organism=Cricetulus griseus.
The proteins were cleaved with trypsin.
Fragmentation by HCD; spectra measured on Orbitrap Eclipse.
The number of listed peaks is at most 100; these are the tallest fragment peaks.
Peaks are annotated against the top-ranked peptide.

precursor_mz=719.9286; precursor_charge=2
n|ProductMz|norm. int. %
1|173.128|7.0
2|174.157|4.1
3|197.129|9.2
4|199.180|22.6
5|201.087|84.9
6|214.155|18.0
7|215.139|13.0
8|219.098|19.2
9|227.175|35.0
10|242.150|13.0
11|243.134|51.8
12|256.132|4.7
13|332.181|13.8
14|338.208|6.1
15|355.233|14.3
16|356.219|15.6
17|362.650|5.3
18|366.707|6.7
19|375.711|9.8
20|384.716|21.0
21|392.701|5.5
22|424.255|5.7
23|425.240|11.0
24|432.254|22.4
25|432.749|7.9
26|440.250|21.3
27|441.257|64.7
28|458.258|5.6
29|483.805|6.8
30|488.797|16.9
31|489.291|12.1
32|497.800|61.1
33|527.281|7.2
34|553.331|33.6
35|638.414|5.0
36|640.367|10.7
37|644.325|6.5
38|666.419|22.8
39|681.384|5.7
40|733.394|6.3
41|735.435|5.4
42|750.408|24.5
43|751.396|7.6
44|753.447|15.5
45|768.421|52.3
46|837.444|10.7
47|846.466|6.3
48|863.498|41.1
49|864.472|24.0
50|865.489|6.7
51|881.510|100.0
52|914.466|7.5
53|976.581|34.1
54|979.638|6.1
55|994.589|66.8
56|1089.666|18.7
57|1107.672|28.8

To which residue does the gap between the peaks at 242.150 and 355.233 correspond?
The match is leucine or isoleucine (L/I): gap 113.083, residue mass 113.084.

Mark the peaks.
int LL-CO 199.180 | y2-H2O 201.087 | a2 214.155 | int LE-CO 215.139 | y2 219.098 | int LL 227.175 | b2 242.150 | int LE 243.134 | y3 332.181 | b3-NH3 338.208 | b3 355.233 | int LLE 356.219 | b4-H2O 424.255 | b4-NH3 425.240 | int PGTAL 440.250 | int PGTALI 553.331 | b8-H2O 750.408 | b8-NH3 751.396 | b8 768.421 | b9-H2O 863.498 | b9-NH3 864.472 | b9 881.510 | b10-H2O 976.581 | b10 994.589 | b11-H2O 1089.666 | b11 1107.672

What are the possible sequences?
QLLSPGTALILLEA
Posterior probability: 99%
Competing matches: none found

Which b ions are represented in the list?
b2, b3, b8, b9, b10 and b11.

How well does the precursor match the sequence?
That is an error of -1.1 ppm, since the calculated m/z is 719.9294.